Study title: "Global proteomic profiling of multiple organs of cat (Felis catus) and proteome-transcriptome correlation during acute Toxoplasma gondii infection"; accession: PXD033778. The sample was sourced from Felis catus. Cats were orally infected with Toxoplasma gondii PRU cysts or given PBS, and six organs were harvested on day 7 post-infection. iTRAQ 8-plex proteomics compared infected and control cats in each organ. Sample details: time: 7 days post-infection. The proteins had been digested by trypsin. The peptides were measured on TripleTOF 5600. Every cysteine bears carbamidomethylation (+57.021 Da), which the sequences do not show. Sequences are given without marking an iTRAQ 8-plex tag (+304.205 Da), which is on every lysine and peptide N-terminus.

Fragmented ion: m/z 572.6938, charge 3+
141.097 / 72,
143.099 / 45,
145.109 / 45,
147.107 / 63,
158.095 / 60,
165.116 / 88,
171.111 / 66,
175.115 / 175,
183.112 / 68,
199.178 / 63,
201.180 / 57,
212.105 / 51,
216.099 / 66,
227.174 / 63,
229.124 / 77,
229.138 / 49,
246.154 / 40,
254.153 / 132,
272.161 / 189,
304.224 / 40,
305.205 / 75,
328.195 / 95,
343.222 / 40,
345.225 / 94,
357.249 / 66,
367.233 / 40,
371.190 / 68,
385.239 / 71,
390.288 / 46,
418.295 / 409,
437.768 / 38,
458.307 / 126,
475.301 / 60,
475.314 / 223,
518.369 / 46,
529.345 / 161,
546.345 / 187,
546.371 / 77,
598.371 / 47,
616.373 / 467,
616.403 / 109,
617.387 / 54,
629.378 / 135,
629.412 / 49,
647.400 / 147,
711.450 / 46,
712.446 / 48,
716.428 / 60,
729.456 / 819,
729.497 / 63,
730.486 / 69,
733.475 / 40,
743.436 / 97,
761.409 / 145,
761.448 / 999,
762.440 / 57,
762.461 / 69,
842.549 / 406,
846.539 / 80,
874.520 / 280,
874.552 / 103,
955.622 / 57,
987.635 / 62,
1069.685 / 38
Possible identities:
1. IGATNIILSALVAR | almost certain
Modifications: only the fixed ones | Error: -1.0 ppm | Bonds covered: 12 of 13 | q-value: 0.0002 | Protein: Lysophosphatidylglycerol acyltransferase 1 (LPGAT1, A0ABI7W739) | Order not fixed by the main ion series: A13-R14
Assigned peaks: {"761.448": "b5", "729.456": "y7", "616.373": "y6", "418.295": "b1", "842.549": "y8", "874.520": "b6", "475.314": "b2", "272.161": "internal LSA", "546.345": "b3", "529.345": "y5", "647.400": "b4", "458.307": "y4", "743.436": "b5-H2O", "328.195": "y3-NH3", "345.225": "y3", "171.111": "internal VA", "227.174": "internal II", "199.178": "internal II-CO", "158.095": "y1-NH3", "955.622": "y9", "712.446": "y7-NH3", "598.371": "y6-H2O", "711.450": "y7-H2O", "518.369": "a3", "246.154": "y2", "1069.685": "y10"}